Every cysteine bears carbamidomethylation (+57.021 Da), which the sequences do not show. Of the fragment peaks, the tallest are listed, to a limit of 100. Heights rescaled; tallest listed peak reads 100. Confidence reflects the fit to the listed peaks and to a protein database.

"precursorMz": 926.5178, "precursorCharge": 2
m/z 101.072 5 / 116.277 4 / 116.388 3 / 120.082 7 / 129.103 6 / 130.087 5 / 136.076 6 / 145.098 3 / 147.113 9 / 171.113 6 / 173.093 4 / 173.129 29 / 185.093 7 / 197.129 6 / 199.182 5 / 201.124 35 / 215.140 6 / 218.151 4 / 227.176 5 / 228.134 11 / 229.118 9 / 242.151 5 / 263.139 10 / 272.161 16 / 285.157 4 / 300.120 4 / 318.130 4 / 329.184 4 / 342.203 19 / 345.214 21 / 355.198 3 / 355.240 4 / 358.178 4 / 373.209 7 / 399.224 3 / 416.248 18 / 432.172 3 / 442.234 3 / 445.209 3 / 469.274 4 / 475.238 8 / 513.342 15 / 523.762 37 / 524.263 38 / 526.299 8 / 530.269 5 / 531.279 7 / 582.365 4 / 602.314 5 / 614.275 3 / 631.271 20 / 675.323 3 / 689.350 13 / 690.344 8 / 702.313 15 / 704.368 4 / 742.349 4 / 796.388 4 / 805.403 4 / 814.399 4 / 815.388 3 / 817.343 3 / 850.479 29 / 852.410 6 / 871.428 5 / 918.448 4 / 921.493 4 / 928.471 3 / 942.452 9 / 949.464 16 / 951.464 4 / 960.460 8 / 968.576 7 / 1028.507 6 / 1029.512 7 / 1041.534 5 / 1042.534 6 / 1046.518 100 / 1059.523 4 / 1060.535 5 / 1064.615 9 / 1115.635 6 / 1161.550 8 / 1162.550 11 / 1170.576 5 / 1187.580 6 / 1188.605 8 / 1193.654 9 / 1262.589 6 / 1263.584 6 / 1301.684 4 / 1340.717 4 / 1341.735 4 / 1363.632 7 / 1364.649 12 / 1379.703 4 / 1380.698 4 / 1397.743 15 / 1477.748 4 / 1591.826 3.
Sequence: LDLIGFETIPNIHELK [almost certain]
Mods: none
Precursor error: +3.7 ppm
Intensity explained: 18%
Cleavages seen: 9 of 15
Order not shown by the fragments: L1-D2, T8-I9, P10-I12, H13-L15
Assignments:
- imm(F), 120.082
- y1-H2O, 129.103
- y1-NH3, 130.087
- y1, 147.113
- a2, 201.124
- b2, 229.118
- b3, 342.203
- y4, 526.299
- y7, 850.479
- y9, 1064.615
- y10, 1193.654
- y11, 1340.717
- y12, 1397.743
Likely interfering peptide: SLATSGDSLGAVQLLTTDPPYSADAPTK [z=3] - b3 272.161, y3 345.214, b4 373.209, y4 416.248, y5 531.279, y6 602.314, y7 689.350, y8 852.410, y9 949.464, b11 960.460, y10 1046.518, y11 1161.550, y12 1262.589, y13 1363.632

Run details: Digestion of the proteins employed trypsin. The fragments were produced by HCD.